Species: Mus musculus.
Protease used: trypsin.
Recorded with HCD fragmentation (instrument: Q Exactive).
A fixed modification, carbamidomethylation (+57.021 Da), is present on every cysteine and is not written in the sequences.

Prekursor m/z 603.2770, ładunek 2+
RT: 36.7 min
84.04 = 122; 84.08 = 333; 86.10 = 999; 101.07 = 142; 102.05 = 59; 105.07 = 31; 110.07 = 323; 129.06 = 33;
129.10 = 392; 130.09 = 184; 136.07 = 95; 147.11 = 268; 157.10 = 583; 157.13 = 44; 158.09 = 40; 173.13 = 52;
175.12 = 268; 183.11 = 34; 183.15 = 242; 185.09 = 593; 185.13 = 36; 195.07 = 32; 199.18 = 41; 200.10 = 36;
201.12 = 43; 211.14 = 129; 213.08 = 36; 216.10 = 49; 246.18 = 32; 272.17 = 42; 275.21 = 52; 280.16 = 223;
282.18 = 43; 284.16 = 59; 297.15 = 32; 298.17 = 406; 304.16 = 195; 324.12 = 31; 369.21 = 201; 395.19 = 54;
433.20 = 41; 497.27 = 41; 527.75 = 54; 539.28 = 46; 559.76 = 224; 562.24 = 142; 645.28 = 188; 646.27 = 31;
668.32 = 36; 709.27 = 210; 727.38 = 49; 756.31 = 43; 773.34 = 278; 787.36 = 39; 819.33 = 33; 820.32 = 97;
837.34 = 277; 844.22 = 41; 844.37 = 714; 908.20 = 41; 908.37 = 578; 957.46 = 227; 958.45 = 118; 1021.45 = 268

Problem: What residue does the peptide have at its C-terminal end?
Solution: Arginine (R).

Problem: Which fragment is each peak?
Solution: imm(L/I) (86.10), y7-CH4SO (844.37), b2 (185.09), a2 (157.10), y7 (908.37), b3 (298.17), b7 (773.34), y6 (837.34), y1 (175.12), y8 (1021.45), internal PL-CO (183.15), y8-CH4SO (957.46), y9²⁺ (559.76), b3-H2O (280.16), y5 (709.27), b4 (369.21), y2 (304.16), y5-CH4SO (645.28), y4 (562.24), imm(Q) (101.07), internal PL (211.14), imm(E-H2O) (84.04), y6-NH3 (820.32), imm(E) (102.05), y9-CH4SO²⁺ (527.75), internal LA-CO (157.13), b7-NH3 (756.31), internal PLA (282.18), b5 (497.27), y3 (433.20), y1-NH3 (158.09), internal LA (185.13), internal AQ (200.10), y6-H2O (819.33)

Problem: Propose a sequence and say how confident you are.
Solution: SPLAQM(ox)EEER
Chance of being right: 0.99

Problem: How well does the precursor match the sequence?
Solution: Calc. m/z 603.2770, error 0.0 ppm.

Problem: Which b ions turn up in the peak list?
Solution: b2, b3, b4, b5 and b7.